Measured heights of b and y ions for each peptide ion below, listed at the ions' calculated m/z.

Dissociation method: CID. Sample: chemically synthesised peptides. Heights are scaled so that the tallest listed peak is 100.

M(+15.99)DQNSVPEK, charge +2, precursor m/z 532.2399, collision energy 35
263.070 3 b2
276.155 2 y2
373.208 100 y3
391.128 5 b3
472.277 6 y4
505.171 4 b4
559.309 6 y5
592.203 5 b5
673.352 32 y6
691.272 34 b6
801.410 6 y7
916.437 2 y8
917.367 3 b8

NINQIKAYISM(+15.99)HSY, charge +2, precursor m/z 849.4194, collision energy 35
269.113 4 y2
342.177 6 b3
406.172 18 y3
458.697 4 y7++
470.236 18 b4
473.261 2 b8++
494.216 4 y8++
529.803 8 b9++
553.208 6 y4
558.263 10 y9++
573.319 6 b10++
583.320 33 b5
614.805 12 y10++
640.240 29 y5
646.837 18 b11++
678.834 6 y11++
711.415 16 b6
715.366 37 b12++
735.856 75 y12++
753.324 51 y6
758.882 100 b13++
782.452 37 b7
792.398 24 y13++
916.387 29 y7
945.515 16 b8
987.424 37 y8
1058.599 33 b9
1115.519 39 y9
1145.631 8 b10
1228.603 18 y10
1292.667 20 b11
1356.662 4 y11
1470.705 8 y12

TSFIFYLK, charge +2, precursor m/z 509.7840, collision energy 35
189.087 20 b2
260.197 2 y2
336.155 8 b3
415.744 16 y6++
423.260 8 y3
449.239 9 b4
459.260 2 y7++
570.329 30 y4
596.308 3 b5
683.413 35 y5
759.371 2 b6
830.481 100 y6
872.455 4 b7
917.513 4 y7

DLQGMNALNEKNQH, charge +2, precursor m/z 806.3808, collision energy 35
229.118 1 b2
284.135 4 y2
357.177 7 b3
398.178 17 y3
414.198 17 b4
441.725 2 y7++
477.244 2 y8++
526.273 30 y4
534.265 3 y9++
545.239 7 b5
599.785 8 y10++
607.795 13 b11++
628.296 38 y11++
655.316 22 y5
659.282 10 b6
664.817 5 b12++
692.325 100 y12++
728.846 17 b13++
730.319 34 b7
748.867 97 y13++
769.359 67 y6
843.403 12 b8
882.443 41 y7
953.480 34 y8
957.446 7 b9
1067.523 52 y9
1086.488 19 b10
1198.563 12 y10
1214.583 5 b11
1255.585 38 y11
1328.626 11 b12
1383.643 3 y12
1456.685 46 b13

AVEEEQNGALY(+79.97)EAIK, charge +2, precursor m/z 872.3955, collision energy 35
260.197 2 y2
300.155 4 b3
331.234 13 y3
429.198 14 b4
444.217 10 y7++
460.277 41 y4
558.241 20 b5
593.779 19 y10++
658.300 12 y11++
686.299 36 b6
703.306 75 y5
722.821 33 y12++
787.343 57 y13++
800.342 42 b7
816.390 100 y6
836.877 24 y14++
857.364 34 b8
887.427 41 y7
928.401 34 b9
944.449 99 y8
1041.485 37 b10
1058.492 78 y9
1186.550 8 y10
1284.514 24 b11
1315.593 18 y11
1413.557 10 b12
1444.636 4 y12
1484.594 10 b13
1597.678 22 b14

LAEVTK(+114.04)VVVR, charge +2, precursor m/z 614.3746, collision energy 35
175.119 6 y1
185.128 11 b2
274.187 40 y2
314.171 30 b3
357.735 3 y5++
373.256 47 y3
408.259 7 y6++
413.239 19 b4
428.250 5 b7++
457.793 19 y7++
472.324 58 y4
514.287 16 b5
522.314 61 y8++
527.319 14 b9++
557.833 92 y9++
714.462 49 y5
756.425 27 b6
815.510 100 y6
855.493 33 b7
914.578 44 y7
954.562 42 b8
1043.621 12 y8
1053.630 36 b9
1114.658 1 y9

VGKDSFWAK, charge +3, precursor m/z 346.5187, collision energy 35
147.113 1 y1
200.613 1 b4++
202.618 3 y3++
218.150 3 y2
276.152 1 y4++
317.663 4 b6++
404.229 18 y3
410.703 3 b7++
441.229 3 y7++
469.740 100 y8++
634.320 2 b6

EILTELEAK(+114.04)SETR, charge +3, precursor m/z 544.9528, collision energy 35
175.119 1 y1
243.134 5 b2
246.624 2 y4++
276.167 18 y2
356.218 1 b3
367.693 37 y5++
403.212 39 y6++
405.209 16 y3
457.266 3 b4
467.733 31 y7++
492.241 48 y4
524.275 44 y8++
571.309 2 b9++
586.308 2 b5
588.796 100 y9++
614.825 3 b10++
639.320 98 y10++
679.346 1 b11++
695.862 69 y11++
699.392 2 b6
734.379 1 y5
752.404 1 y12++
805.416 1 y6
828.435 1 b7
899.472 2 b8

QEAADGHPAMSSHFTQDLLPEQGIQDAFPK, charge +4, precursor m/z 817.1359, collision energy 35
244.166 3 y2
355.149 5 b7++
391.234 6 y3
462.271 2 y4
502.264 1 y9++
577.298 4 y5
604.253 4 b17+++
615.312 49 y11++
641.948 17 b18+++
671.854 3 y12++
679.643 12 b19+++
705.357 7 y6
753.374 1 y20+++
755.008 1 b21+++
784.333 1 b15++
785.909 2 y14++
797.694 5 b22+++
848.363 2 b16++
854.396 2 b24+++
875.462 10 y8
877.380 2 b9
897.082 13 b25+++
898.771 2 y24+++
905.876 6 b17++
935.424 5 b26+++
956.120 1 y26+++
959.103 24 b27+++
962.418 26 b18++
1003.521 8 y9
1008.420 30 b10
1018.960 100 b19++
1040.477 3 b29+++
1132.008 1 b21++
1132.563 4 y10
1224.548 1 b23++
1229.616 21 y11
1230.597 16 y22++

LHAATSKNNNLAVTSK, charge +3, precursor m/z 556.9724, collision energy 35
217.634 1 y4++
234.145 27 y2
251.150 63 b2
291.156 1 b6++
309.695 1 y6++
322.187 19 b3
335.193 44 y3
355.203 2 b7++
366.716 2 y7++
393.224 11 b4
412.225 10 b8++
423.738 4 y8++
434.261 32 y4
469.246 20 b9++
494.272 20 b5
505.298 100 y5
526.268 35 b10++
544.807 21 y10++
581.304 11 b6
582.810 38 b11++
588.323 14 y11++
618.382 63 y6
638.846 21 y12++
667.862 30 b13++
674.365 20 y13++
709.399 98 b7
718.386 11 b14++
732.425 31 y7
761.902 8 b15++
778.413 12 y15++
823.442 5 b8
846.468 31 y8
937.485 1 b9